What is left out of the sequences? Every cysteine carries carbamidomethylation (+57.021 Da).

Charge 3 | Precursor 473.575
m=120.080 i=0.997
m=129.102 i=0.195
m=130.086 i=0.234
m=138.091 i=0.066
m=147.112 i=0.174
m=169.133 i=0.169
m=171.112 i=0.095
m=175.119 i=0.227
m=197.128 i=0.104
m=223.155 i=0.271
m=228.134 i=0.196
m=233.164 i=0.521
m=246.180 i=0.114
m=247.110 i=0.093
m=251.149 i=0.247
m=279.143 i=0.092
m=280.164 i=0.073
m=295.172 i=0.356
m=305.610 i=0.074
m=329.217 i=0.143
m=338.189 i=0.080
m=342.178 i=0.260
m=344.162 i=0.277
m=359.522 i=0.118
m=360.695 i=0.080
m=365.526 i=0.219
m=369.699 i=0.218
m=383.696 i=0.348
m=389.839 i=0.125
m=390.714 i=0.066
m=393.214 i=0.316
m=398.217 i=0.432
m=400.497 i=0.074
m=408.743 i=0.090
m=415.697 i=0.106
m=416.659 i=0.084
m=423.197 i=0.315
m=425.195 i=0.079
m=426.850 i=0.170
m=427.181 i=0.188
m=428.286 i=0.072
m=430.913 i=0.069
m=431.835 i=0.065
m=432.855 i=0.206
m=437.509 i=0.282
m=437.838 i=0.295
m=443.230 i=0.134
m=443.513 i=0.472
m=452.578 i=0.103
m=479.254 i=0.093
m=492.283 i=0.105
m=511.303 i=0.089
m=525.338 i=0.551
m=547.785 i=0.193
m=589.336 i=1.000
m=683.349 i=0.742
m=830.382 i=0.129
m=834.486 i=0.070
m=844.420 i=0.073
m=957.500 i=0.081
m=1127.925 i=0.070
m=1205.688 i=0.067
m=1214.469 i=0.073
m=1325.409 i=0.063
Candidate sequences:
  FIHIGDM[Oxidation]PVM[Oxidation]VK, almost certain, 99%
Modifications: oxidation on M7 and oxidation on M10; Elemental formula: C64H103N15O17S2; Monoisotopic mass: 1417.7098 Da; Intensity explained: 64%; Cleavages seen: 8 of 11; From protein: DNA-directed RNA polymerase subunit beta (rpoB, A0A060HG39); Position in protein: 81-92; Residues the ladder does not order: F1-H3, G5-D6
Annotated peaks: {"y1": 147.112, "y2": 246.180, "y3": 393.214, "y4": 492.283, "y5": 589.336, "y5++": 295.172, "b3": 398.217, "b4": 511.303, "b6": 683.349, "b6++": 342.178, "b7": 830.382, "b7++": 415.697, "y1-H2O": 129.102, "y1-NH3": 130.086, "y3-CH4SO": 329.217, "y4-CH4SO": 428.286, "y5-CH4SO": 525.338, "y8-CH4SO": 844.420, "y9-CH4SO": 957.500, "a2": 233.164, "PV-CO internal": 169.133, "IG internal": 171.112, "PV internal": 197.128, "IH-CO internal": 223.155, "VM[Oxidation] internal": 247.110, "IH internal": 251.149, "M[Oxidation]PV internal": 344.162, "HIGD internal": 423.197, "PVM[Oxidation]V internal": 443.230, "imm(F)": 120.080}

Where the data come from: Source organism: Nitrososphaera viennensis EN76. Sample conditions: strain: EN76; material: membrane protein complex (ammonia monooxygenase band); treatment: DSSO cross-linking; medium: freshwater medium with ammonium chloride and pyruvate, continuous culture; extract: DDM membrane extract, BN-PAGE band 7. Digestion enzyme: trypsin. Setup: Q Exactive HF, HCD.